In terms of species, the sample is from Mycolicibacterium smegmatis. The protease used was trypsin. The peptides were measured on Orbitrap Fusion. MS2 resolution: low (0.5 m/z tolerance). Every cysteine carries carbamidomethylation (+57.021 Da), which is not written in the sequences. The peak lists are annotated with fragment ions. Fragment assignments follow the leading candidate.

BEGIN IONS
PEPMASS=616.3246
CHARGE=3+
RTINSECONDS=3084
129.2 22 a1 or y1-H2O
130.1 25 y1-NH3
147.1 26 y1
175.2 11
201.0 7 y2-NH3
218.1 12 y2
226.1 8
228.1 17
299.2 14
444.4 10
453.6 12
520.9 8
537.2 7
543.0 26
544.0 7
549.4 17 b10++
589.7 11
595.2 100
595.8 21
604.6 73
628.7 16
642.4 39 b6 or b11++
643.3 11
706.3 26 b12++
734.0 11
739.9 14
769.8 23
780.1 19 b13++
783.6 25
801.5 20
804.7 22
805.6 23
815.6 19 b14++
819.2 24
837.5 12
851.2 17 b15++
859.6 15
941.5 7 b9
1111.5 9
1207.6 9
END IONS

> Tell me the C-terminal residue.
Lysine, written K.

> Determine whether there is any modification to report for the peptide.
Yes, namely oxidation on M13.

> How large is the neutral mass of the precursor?
It comes to 1845.952 Da, via (m/z − 1.00728) × 3.

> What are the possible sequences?
RGELSVLADRWQM(+15.99)AAK (confident, 99%)

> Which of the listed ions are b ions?
b9, b10, b12, b13, b14 and b15.

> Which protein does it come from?
Lysine--tRNA ligase (lysS1, I7FU37), residues 145 to 160; number of other genes with the same peptide: 1.

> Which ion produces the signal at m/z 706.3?
m/z 706.3, ion b12++, the first 12 residues (RGELSVLADRWQ), charge 2+.

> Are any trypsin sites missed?
Number missed: 2, directly after R1 and R10.